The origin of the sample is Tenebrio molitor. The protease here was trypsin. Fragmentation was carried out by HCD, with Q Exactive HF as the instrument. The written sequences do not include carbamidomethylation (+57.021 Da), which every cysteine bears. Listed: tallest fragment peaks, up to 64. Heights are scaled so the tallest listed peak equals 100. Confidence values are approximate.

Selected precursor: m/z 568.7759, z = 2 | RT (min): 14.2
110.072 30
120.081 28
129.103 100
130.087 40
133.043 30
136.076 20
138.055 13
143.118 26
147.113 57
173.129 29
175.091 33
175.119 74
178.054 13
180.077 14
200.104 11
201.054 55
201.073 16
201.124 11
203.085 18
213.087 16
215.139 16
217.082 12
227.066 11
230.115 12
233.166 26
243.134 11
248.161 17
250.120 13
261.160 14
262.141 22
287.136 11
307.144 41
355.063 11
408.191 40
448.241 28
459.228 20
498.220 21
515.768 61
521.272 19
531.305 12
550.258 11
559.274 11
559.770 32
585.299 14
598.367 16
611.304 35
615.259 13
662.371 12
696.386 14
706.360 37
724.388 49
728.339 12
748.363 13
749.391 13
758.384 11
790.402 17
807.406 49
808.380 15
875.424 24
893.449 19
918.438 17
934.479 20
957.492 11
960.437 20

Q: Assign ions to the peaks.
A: 129.103 = y1-18, 130.087 = y1-17, 147.113 = y1, 227.066 = b2-17, 262.141 = y2, 448.241 = y4, 559.770 = prec-18^2, 662.371 = y6, 749.391 = y7, 875.424 = b9, 893.449 = y9

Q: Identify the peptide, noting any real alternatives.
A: QDSGSTISVDK
Estimated confidence: 0.99

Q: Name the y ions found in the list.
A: y1, y2, y4, y6, y7 and y9.

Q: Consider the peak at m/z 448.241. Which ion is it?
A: The peak at m/z 448.241 is the ion y4, which here means the last 4 residues (SVDK), charge 1+.

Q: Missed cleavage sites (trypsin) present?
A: None.

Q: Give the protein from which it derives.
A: Uncharacterized protein (GEV33_004756, A0A8J6HFV5), residues 1302 to 1312.